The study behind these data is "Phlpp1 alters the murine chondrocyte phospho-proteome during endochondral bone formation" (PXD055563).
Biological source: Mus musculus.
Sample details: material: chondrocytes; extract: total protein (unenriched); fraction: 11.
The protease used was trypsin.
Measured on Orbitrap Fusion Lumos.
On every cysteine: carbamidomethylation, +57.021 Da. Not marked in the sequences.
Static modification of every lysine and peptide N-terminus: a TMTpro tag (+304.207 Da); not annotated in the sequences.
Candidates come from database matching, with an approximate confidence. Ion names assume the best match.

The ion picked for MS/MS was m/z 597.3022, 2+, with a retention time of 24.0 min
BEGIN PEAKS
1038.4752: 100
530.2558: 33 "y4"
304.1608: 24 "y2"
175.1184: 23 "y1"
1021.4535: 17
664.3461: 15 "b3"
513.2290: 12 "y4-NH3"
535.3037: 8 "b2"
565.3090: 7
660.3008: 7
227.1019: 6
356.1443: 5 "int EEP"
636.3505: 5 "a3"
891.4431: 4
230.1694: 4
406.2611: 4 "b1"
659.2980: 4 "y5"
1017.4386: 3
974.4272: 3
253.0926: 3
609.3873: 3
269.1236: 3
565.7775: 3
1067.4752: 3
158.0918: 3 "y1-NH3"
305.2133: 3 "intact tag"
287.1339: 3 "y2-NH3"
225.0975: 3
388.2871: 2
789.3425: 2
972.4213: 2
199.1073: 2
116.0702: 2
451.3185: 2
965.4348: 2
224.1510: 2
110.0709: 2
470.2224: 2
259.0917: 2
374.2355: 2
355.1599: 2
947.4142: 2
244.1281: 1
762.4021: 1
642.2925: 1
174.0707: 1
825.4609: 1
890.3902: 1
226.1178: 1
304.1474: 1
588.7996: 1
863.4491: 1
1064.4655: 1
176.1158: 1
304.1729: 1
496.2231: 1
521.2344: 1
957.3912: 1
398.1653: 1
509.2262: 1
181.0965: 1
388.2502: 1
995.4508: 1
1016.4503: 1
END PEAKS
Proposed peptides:
1. TEEPEER, probability 0.95
Intensity explained: 39%
Bond coverage: 5 of 6
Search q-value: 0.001
Source protein: Adipocyte enhancer-binding protein 1 (Aebp1, Q640N1)
Residues the ladder does not order: P4-E5